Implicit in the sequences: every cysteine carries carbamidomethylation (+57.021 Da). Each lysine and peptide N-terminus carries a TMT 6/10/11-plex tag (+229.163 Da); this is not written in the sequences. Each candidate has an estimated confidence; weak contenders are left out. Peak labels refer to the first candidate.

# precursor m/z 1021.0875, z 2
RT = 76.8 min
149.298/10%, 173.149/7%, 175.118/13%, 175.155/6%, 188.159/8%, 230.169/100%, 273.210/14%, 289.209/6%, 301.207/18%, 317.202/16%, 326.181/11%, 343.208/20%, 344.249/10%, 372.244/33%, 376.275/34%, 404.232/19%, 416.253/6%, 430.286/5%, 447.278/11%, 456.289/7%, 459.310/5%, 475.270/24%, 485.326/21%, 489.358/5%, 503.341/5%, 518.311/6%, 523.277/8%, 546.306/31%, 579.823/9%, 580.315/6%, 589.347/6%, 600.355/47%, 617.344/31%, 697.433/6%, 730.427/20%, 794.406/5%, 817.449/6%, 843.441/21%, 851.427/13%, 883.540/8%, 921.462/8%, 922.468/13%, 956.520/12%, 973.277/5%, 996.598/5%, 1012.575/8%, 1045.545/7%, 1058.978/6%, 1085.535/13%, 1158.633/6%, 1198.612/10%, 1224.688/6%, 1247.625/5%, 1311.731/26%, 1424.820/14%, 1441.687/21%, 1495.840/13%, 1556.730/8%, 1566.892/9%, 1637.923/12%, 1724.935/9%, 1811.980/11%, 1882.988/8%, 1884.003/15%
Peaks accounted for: 175.118 y1, 230.169 cleaved tag, 289.209 a1, 317.202 b1, 326.181 y3-NH3, 343.208 y3, 404.232 b2, 447.278 a3, 456.289 y4, 475.270 b3, 518.311 a4, 546.306 b4, 589.347 a5, 617.344 b5, 697.433 y6, 730.427 b6, 817.449 b7, 883.540 y8, 1012.575 p-NH3^2, 1045.545 b9, 1158.633 b10, 1224.688 y11, 1311.731 y12, 1424.820 y13, 1495.840 y14, 1566.892 y15, 1637.923 y16
Proposed peptide: SSAAALSNNLSVLQLPAR 99%
Modified residues: only the fixed ones
Chemical formula: C85[13C]4H154N25[15N]O28
Theoretical neutral mass: 2040.1530 Da
Precursor mass error: +3.6 ppm
Explained intensity: 50%
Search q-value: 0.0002
Source protein: WD repeat-containing protein 54 (Wdr54, Q9R0D8)
Residues: 12-29
Species: Mus musculus
Precursor neutral mass: 2040.160 Da
Stretches of unproven order: S11-V12, L13-Q14, P16-A17

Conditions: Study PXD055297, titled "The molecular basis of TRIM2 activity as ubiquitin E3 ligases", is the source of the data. Organisms in this study: Homo sapiens and Mus musculus. Sample details: method: TMT isobaric labelling, high pH reversed-phase fractionation, nanoLC-MS/MS DDA; fraction: fraction 3. The peptides come from proteins digested with trypsin. Fragmentation = HCD.